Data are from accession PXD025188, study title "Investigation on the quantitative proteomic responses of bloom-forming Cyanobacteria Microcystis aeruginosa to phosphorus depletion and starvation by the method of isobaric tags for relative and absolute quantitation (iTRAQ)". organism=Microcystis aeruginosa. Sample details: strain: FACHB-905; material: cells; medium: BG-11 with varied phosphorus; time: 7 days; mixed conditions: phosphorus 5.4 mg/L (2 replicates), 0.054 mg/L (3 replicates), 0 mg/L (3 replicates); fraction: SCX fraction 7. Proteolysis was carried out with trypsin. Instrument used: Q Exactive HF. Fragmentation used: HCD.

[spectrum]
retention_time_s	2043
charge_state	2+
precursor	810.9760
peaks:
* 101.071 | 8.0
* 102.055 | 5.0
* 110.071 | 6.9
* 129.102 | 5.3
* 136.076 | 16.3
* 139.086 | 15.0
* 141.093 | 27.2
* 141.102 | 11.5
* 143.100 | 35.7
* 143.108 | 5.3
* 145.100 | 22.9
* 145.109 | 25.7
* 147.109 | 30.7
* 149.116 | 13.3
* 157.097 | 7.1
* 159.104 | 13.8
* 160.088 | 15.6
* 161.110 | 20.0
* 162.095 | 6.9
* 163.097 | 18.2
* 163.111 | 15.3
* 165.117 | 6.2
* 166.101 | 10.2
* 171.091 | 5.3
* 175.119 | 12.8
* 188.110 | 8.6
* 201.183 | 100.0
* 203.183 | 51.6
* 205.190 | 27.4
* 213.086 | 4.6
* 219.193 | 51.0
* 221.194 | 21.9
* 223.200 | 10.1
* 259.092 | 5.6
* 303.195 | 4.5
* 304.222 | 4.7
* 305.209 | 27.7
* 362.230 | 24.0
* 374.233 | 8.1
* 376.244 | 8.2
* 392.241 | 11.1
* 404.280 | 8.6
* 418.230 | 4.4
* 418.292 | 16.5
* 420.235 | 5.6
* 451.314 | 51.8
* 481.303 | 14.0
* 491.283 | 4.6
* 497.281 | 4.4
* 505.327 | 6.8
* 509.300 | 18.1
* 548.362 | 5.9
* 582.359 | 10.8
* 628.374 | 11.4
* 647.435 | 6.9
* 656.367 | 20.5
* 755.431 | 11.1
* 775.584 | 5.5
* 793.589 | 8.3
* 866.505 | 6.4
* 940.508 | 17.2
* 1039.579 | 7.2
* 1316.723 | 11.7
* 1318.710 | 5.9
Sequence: (+304.21)-GFFVGQVMK(+304.21)
Assignment confidence: 0.90
Molecular formula: C62[13C]14H121N17[15N]2O17S; Calculated mass: 1619.9319 Da; Intensity explained: 23%; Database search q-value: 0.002; Protein match: Aspartyl/glutamyl-tRNA(Asn/Gln) amidotransferase subunit B (gatB, B0JN51); Organism: Microcystis aeruginosa
Peak identities: 451.314 y1; 305.209 intact tag; 362.230 b1; 656.367 b3; 509.300 b2; 940.508 b6; 481.303 a2; 628.374 a3; 755.431 b4; 582.359 y2; 101.071 Imm-Q; 1039.579 b7; 866.505 y5; 491.283 b2-H2O